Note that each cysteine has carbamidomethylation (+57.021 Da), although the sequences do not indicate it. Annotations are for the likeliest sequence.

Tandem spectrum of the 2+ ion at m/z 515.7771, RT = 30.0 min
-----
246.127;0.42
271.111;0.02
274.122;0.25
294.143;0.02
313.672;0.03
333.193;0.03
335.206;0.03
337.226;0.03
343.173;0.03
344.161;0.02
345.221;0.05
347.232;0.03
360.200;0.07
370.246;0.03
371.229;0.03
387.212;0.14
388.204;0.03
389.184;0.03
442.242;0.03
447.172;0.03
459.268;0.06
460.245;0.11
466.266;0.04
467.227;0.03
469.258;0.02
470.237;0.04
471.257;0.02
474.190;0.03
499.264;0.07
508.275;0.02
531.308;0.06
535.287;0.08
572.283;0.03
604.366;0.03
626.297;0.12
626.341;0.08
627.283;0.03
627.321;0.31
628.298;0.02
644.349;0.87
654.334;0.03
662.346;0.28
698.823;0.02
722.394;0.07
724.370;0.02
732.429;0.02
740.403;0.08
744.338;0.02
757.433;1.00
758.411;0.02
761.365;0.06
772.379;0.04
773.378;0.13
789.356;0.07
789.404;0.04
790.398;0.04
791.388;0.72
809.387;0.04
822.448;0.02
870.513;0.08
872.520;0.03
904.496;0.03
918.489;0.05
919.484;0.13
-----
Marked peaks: a2 = 246.13; b2 = 274.12; y3-NH3 = 343.17; y3 = 360.20; b3 = 387.21; y4-NH3 = 442.24; y4 = 459.27; y5-NH3 = 499.26; b5 = 572.28; y6-NH3 = 627.32; y6 = 644.35; b6-NH3 = 654.33; y7-NH3 = 740.40; y7 = 757.43; y8 = 870.51
Sequence: CLLQGVANR
Conf.: 99%
PTMs: only the fixed ones; Elemental formula: C42H75N15O13S; Monoisotopic mass: 1029.5389 Da; Matched intensity: 54%; Observed mass: 1029.540 Da

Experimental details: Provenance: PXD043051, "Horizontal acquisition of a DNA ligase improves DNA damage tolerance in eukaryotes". The sample originates from Adineta vaga. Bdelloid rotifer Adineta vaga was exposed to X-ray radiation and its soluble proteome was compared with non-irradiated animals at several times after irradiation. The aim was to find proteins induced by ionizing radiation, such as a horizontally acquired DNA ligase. Sample conditions: material: whole animal soluble protein extract. The protease used was trypsin. The measurements were made on timsTOF Pro.